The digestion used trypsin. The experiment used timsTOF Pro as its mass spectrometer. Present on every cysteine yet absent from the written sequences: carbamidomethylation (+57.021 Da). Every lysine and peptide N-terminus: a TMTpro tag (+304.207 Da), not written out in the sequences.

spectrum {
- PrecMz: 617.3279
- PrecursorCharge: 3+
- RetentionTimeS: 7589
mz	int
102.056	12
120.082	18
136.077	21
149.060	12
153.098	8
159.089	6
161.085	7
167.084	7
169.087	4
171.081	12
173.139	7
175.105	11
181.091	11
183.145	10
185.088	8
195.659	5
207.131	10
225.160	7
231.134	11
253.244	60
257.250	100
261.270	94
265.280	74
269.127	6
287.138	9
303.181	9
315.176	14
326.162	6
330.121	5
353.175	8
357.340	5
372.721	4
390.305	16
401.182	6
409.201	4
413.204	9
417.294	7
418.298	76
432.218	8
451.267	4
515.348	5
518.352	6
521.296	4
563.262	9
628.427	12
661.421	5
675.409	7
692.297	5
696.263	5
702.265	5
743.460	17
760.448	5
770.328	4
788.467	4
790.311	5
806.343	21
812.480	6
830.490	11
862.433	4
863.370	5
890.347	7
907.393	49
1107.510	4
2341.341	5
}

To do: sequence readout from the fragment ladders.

Precursor (3+) at m/z 617.3279: neutral mass 1848.962 Da.

Start at 19.018 (water plus a proton) and follow the y series from the C-terminus:
y2 303.181: +284.163 = maybe Q + R; order not shown
y3 432.218: +129.037 = E
y4 563.262: +131.044 = M
y5 692.297: +129.035 = E
y6 806.343: +114.046 = N
y7 907.393: +101.050 = T
y9 1107.510: +200.117 = maybe L/I + S, or T + V; order not shown
Taking the last y ion from MH+ leaves 742.46 = an unassigned stretch

Reading the b ions from the N-terminus, with a proton (1.007) as the start:
b1 418.298: +417.291 = L/I with the terminal +304.21
b2 515.348: +97.050 = P
b3 628.427: +113.079 = L/I
b4 743.460: +115.033 = D
b5 830.490: +87.030 = S

Joining the ladders at b 830.490 and y 907.393: 113.09 = L/I

The steps fix LPLDSLTNEME[284.163 Da], where a mass stands for residues that they leave open. I and L are not distinguished.

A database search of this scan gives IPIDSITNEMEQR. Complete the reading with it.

284.163 = QR (calculated 284.160)
Its calculated mass is 1848.958 Da, and the precursor gives 1848.962.

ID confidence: very high
Fragment assignments:
mz,ion
418.30,b_1
907.39,y_7
806.34,y_6
743.46,b_4
390.31,a_1
102.06,imm E
628.43,b_3
830.49,b_5
563.26,y_4
413.20,internal-PIDS
303.18,y_2
432.22,y_3
812.48,b_5-H2O
692.30,y_5
515.35,b_2
1107.51,y_9